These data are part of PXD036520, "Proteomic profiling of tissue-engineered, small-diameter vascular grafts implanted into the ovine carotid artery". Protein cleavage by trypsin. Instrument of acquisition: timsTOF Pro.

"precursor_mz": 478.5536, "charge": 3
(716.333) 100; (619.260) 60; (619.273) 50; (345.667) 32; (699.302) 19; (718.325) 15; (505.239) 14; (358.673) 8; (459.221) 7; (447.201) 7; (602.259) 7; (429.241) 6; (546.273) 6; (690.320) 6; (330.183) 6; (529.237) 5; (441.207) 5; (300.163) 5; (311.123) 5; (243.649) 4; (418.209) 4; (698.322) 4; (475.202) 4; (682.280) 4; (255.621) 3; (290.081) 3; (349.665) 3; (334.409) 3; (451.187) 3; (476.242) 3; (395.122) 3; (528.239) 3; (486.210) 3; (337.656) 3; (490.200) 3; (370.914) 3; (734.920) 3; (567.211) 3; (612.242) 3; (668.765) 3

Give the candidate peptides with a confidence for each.
GSGKEC[+57.0215]VPNSNER
Reliability: 0.99
Not ruled out: nothing close

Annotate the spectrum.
{"290.081": "internal EC[+57.0215]", "330.183": "b4", "349.665": "y6-H2O 2+", "358.673": "y6 2+", "418.209": "y3", "441.207": "b5-H2O", "459.221": "b5", "475.202": "internal GKEC[+57.0215]", "505.239": "y4", "602.259": "y5-NH3", "619.260": "b6", "619.273": "y5", "698.322": "y6-H2O", "699.302": "y6-NH3", "716.333": "y6", "718.325": "b7"}